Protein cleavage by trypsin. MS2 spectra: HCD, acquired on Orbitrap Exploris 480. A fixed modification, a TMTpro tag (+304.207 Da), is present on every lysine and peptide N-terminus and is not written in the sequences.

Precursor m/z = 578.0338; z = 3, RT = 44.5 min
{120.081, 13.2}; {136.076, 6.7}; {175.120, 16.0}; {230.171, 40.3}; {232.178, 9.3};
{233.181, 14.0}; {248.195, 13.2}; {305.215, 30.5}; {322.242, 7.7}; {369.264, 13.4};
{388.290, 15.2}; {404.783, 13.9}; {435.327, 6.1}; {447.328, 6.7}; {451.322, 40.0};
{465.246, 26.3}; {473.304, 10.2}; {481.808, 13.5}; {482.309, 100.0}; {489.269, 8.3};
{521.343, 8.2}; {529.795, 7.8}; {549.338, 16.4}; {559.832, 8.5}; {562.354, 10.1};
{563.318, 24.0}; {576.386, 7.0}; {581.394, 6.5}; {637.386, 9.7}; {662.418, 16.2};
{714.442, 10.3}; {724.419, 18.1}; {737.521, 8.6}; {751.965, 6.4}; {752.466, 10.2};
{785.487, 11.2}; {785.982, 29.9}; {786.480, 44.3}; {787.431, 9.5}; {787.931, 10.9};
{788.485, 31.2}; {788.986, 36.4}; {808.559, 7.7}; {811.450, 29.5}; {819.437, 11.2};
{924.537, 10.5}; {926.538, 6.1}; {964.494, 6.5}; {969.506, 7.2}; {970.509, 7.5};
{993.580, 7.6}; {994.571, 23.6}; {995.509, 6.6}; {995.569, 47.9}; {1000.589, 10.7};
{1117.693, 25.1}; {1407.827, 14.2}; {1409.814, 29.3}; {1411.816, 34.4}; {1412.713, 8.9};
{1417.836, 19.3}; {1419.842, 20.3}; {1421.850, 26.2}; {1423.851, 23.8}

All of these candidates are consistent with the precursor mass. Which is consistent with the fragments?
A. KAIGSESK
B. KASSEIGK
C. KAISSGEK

KAISSGEK, labeled C.

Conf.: 99%
Interpreted peaks: 305.215 = whole tag, 369.264 = b1++, 404.783 = b2++, 451.322 = y1+, 562.354 = y2-H2O+, 637.386 = y3+, 724.419 = y4+, 737.521 = b1+, 808.559 = b2+, 811.450 = y5+, 924.537 = y6+, 995.569 = y7+